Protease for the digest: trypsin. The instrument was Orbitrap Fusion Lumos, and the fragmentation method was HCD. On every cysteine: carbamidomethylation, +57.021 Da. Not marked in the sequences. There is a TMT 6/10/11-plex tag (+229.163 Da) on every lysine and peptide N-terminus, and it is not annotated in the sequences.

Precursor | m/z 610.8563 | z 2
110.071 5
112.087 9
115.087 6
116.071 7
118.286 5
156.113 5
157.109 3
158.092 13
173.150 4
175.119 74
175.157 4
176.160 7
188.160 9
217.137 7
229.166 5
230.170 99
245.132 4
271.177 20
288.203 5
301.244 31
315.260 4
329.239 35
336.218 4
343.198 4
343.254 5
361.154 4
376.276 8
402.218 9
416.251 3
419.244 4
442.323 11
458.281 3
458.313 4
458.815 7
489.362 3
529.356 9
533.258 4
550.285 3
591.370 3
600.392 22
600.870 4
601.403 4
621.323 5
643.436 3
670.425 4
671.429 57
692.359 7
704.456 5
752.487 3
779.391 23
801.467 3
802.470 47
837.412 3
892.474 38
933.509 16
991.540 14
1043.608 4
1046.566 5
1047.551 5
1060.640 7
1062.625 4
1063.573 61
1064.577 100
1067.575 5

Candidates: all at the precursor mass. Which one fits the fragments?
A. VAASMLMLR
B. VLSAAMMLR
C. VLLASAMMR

Best fit: B
The matched b and y ions number 8 for A, 15 for B and 6 for C.

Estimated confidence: 0.99
Fragment ions:
ion	m/z
immonium R-17	112.087
y1-18	157.109
y1-17	158.092
y1	175.119
internal ML-28	217.137
tag ion	230.170
internal ML	245.132
y2-17	271.177
y2	288.203
a1	301.244
b1	329.239
internal LSAA	343.198
internal SAAM	361.154
y3-17	402.218
y3	419.244
b2	442.323
b3	529.356
y4-17	533.258
y4	550.285
b4	600.392
b4+i	601.403
y5	621.323
a5	643.436
b5	671.429
y6	692.359
y7	779.391
b6	802.470
y8	892.474
b7	933.509